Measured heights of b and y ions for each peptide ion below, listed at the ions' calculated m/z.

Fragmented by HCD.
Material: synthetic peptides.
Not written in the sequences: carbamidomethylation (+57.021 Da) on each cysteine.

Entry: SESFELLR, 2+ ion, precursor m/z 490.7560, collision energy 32
175.119 17 y1
217.082 60 b2
288.203 11 y2
304.114 9 b3
339.203 3 y5 2+
401.287 25 y3
530.330 36 y4
677.398 25 y5
764.430 100 y6
893.473 2 y7

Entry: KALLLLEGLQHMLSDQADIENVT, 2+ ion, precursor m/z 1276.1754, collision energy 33
110.071 5 H immonium
200.139 6 b2
313.223 16 b3
333.177 4 y3
426.307 29 b4
539.392 35 b5
608.874 12 b11 2+
652.476 25 b6
674.394 11 b12 2+
730.937 11 b13 2+
781.518 25 b7
831.966 20 b15 2+
838.540 8 b8
895.995 13 b16 2+
931.514 17 b17 2+
951.624 16 b9
989.027 100 b18 2+
1045.569 23 b19 2+
1079.682 14 b10
1110.091 16 b20 2+
1167.112 23 b21 2+
1347.782 10 b12
1460.866 9 b13

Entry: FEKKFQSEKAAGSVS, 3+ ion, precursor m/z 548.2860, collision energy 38
106.050 100 y1
205.118 24 y2
277.118 37 b2
340.692 2 b5 2+
405.213 9 b3
512.759 5 b8 2+
533.308 19 b4
555.775 2 y11 2+
576.806 14 b9 2+
612.325 20 b10 2+
619.341 7 y7
619.822 5 y12 2+
647.843 12 b11 2+
676.354 9 b12 2+
680.377 15 b5
683.870 4 y13 2+
719.870 28 b13 2+
748.384 15 y8
808.435 15 b6
835.416 3 y9
895.467 5 b7
1024.510 16 b8
1110.543 3 y11
1152.605 5 b9
1223.642 3 b10

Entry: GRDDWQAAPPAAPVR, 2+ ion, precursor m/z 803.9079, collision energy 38
175.119 50 y1
214.130 12 b2
274.187 1 y2
329.157 20 b3
354.214 42 y7 2+
371.240 20 y3
415.183 5 b7 2+
425.251 8 y9 2+
442.277 10 y4
444.184 100 b4
450.702 3 b8 2+
499.228 3 b9 2+
513.314 4 y5
547.754 4 b10 2+
610.367 14 y6
630.263 7 b5
707.420 92 y7
758.322 12 b6
778.457 33 y8
829.359 19 b7
849.494 39 y9
900.396 48 b8
977.553 20 y10
997.449 2 b9
1163.632 49 y11
1236.576 16 b12
1278.659 8 y12
1393.686 7 y13
1432.697 3 b14

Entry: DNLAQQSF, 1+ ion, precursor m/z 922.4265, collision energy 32
166.086 17 y1
230.077 98 b2
253.118 19 y2
343.161 100 b3
381.177 9 y3
414.198 49 b4
509.235 4 y4
542.257 8 b5
670.315 7 b6

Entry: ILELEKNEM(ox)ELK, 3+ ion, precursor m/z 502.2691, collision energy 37
147.113 100 y1
227.175 68 b2
260.197 96 y2
356.218 26 b3
389.239 14 y3
454.231 26 y7 2+
485.266 9 b8 2+
518.753 16 y8 2+
536.275 23 y4
575.295 28 y9 2+
639.816 23 y10 2+
665.317 16 y5
696.358 16 y11 2+
779.360 47 y6
907.455 30 y7
1036.498 23 y8
1149.582 9 y9

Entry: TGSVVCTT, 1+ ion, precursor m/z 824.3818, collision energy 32
221.113 8 y2
246.108 17 b3
345.177 100 b4
381.144 100 y3
444.245 36 b5
480.212 9 y4
604.276 13 b6

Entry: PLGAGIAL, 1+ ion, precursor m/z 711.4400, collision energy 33
203.139 8 y2
211.144 18 b2
268.166 46 b3
339.203 45 b4
396.224 100 b5
501.303 7 y6
509.308 65 b6
580.345 30 b7
614.387 3 y7

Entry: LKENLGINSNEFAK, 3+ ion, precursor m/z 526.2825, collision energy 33
147.113 18 y1
183.113 2 y3 2+
218.150 18 y2
242.186 10 b2
299.682 2 b5 2+
328.192 4 b6 2+
348.172 1 y6 2+
365.218 27 y3
371.229 6 b3
405.193 3 y7 2+
485.272 15 b4
494.261 16 y4
542.293 24 b10 2+
598.356 8 b5
608.304 27 y5
655.377 82 b6
695.336 57 y6
732.378 4 y13 2+
768.461 16 b7
809.379 100 y7
882.504 3 b8
922.463 7 y8
979.484 7 y9

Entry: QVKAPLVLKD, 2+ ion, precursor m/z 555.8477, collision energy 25
134.045 15 y1
228.134 30 b2
262.140 100 y2
375.224 51 y3
427.266 8 b4
442.284 14 y8 2+
474.292 9 y4
489.329 24 b9 2+
684.429 49 y6
736.472 33 b7
755.466 40 y7
849.556 68 b8
883.561 79 y8

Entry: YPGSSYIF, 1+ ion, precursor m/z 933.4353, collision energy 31
261.123 24 b2
279.170 10 y2
318.145 33 b3
405.177 27 b4
492.209 100 b5
655.272 73 b6
768.356 41 b7
770.372 55 y7

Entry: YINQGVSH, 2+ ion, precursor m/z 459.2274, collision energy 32
156.077 42 y1
243.109 100 y2
264.132 3 y5 2+
277.155 17 b2
342.177 8 y3
391.198 5 b3
399.199 49 y4
527.257 8 y5
641.300 66 y6
754.384 15 y7

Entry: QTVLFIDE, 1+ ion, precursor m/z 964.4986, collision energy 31
230.114 81 b2
263.087 34 y2
329.182 100 b3
442.266 73 b4
589.334 34 b5

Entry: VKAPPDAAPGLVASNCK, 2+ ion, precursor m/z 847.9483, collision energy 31
228.171 5 b2
299.208 5 b3
307.143 4 y2
421.186 2 y3
508.218 4 y4
579.255 7 y5
650.322 5 y13 2+
678.324 2 y6
698.848 100 y14 2+
734.367 5 y15 2+
750.414 3 b8
798.414 4 y16 2+
847.467 13 b9
848.429 37 y8
945.482 26 y9
1016.519 6 y10
1087.556 5 y11
1202.583 1 y12
1299.636 11 y13
1396.689 8 y14
1467.726 3 y15